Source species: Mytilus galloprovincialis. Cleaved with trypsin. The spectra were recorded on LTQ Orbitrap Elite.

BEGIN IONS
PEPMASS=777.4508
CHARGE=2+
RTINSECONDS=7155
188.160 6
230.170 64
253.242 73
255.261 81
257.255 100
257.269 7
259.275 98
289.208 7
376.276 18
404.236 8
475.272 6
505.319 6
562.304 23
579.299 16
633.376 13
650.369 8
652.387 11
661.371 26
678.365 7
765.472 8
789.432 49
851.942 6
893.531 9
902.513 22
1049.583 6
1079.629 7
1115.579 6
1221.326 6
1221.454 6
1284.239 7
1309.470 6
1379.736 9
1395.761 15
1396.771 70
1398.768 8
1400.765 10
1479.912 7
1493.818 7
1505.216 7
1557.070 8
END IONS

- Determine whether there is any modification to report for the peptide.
  Yes. The peptide carries the following: a TMT 6/10/11-plex tag on the N-terminus and a TMT 6/10/11-plex tag on K10.

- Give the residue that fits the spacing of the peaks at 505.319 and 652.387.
  Gap 147.068: phenylalanine (F), residue mass 147.068.

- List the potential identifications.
  1. [+229.1629]-SSASVQLFEK[+229.1629] [firm, 99%]

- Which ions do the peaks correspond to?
  376.276 -> y1 | 505.319 -> y2 | 652.387 -> y3 | 765.472 -> y4 | 893.531 -> y5 | 1079.629 -> y7 | 404.236 -> b2 | 475.272 -> b3 | 562.304 -> b4 | 661.371 -> b5 | 789.432 -> b6 | 902.513 -> b7 | 1049.583 -> b8 | 289.208 -> a1 | 633.376 -> a5 | 230.170 -> intact tag

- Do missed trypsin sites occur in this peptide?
  No missed sites.

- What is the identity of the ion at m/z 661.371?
  m/z 661.371 corresponds to b5, i.e. the first 5 residues (SSASV), charge 1+.

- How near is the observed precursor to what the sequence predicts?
  A theoretical m/z of 777.4506 puts the error at +0.3 ppm.

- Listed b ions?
  b2, b3, b4, b5, b6, b7 and b8.